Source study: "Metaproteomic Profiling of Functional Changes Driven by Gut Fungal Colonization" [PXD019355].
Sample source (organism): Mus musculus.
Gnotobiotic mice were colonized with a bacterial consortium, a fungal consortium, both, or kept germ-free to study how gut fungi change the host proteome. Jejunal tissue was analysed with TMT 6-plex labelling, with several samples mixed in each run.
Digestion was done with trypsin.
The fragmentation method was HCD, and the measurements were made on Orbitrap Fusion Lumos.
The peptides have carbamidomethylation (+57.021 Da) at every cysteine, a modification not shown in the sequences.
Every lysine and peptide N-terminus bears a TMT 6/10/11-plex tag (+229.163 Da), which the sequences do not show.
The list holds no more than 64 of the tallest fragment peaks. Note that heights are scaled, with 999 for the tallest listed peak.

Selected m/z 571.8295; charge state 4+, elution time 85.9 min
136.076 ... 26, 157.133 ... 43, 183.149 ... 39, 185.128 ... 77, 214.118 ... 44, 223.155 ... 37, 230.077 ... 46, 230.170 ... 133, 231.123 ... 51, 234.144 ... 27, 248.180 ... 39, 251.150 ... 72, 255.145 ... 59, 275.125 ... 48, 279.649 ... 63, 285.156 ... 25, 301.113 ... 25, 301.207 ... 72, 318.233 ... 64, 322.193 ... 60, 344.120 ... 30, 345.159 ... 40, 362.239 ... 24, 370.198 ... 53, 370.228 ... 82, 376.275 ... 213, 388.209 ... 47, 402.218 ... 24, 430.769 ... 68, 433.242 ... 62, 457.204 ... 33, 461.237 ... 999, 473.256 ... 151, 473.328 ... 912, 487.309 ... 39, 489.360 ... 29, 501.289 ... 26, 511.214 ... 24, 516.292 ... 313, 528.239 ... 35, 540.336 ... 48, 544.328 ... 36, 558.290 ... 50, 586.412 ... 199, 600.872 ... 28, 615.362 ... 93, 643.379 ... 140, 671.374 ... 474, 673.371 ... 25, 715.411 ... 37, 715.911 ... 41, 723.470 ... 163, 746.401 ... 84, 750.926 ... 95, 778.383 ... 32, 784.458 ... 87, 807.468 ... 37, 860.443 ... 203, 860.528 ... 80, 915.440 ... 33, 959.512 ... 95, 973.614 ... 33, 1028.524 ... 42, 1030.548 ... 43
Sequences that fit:
1. ACPLLANDNILHHLPK (near certain, 99%)
Modifications: only the fixed ones; Formula: C97[13C]8H172N26[15N]2O26S; Calculated monoisotopic mass: 2283.2927 Da; Precursor mass error: -1.7 ppm; Backbone bonds with an ion: 13 of 15; Precursor neutral mass: 2283.289 Da; Residues the ladder does not order: N7-D8, N9-I10
Annotation: y1 376.275; y2 473.328; y3 586.412; y4 723.470; y4²⁺ 362.239; y5 860.528; y5²⁺ 430.769; y6 973.614; y6²⁺ 487.309; y8²⁺ 600.872; y10²⁺ 715.411; y11²⁺ 750.926; y12²⁺ 807.468; b1 301.207; b2 461.237; b3 558.290; b4 671.374; b5 784.458; a2 433.242; a4 643.379; LA-CO internal 157.133; LA internal 185.128; LH-CO internal 223.155; ND internal 230.077; LH internal 251.150; HH internal 275.125; AND internal 301.113; NDN internal 344.120; LHH internal 388.209; NDNI internal 457.204; cleaved tag 230.170; y10²⁺ iso1 715.911